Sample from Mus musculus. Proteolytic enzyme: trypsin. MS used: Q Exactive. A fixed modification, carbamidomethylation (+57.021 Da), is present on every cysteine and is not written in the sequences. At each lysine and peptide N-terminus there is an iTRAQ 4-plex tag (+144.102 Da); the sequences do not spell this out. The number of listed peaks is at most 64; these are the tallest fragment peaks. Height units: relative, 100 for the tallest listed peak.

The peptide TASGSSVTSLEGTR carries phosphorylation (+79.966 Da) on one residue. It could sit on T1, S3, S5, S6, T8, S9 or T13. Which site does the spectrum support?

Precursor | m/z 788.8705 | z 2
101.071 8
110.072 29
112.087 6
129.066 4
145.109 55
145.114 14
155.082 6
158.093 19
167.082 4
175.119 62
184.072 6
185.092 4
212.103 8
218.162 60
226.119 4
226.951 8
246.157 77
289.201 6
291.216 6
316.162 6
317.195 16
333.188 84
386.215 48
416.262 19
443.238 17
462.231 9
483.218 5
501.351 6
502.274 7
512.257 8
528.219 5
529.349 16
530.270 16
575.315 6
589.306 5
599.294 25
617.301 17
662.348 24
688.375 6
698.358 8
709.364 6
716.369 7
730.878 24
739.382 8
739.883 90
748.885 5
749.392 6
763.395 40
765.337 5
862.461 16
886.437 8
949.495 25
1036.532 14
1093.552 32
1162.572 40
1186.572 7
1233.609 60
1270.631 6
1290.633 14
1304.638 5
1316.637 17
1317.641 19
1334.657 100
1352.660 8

The site that agrees with b1+ at 246.157 and b2+ at 317.195 is S3 and not T1. A modification at S3 accounts for y10+ at 1036.532 and y11+ at 1093.552, whereas one at S5 does not. y9+ at 949.495, y10+ at 1036.532 and y11+ at 1093.552 can be matched with the modification on S3, but not with it on S6. S3 is the site: TAS[Phospho]GSSVTSLEGTR.

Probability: 0.99
Ion assignments:
739.883: parent-H3PO4++
333.188: y3+
246.157: b1+
175.119: y1+
218.162: a1+
1233.609: y13-H3PO4+
145.109: whole tag
386.215: b3-H3PO4+
1162.572: y12-H3PO4+
763.395: y7+
1093.552: y11+
949.495: y9+
662.348: y6+
158.093: y1-NH3+
617.301: b6-H3PO4+
443.238: b4-H3PO4+
862.461: y8+
530.270: b5-H3PO4+
317.195: b2+
1036.532: y10+
462.231: y4+
716.369: b7-H3PO4+
289.201: a2+
575.315: y5+
316.162: y3-NH3+
112.087: imm. R-NH3
1304.638: b13-H3PO4+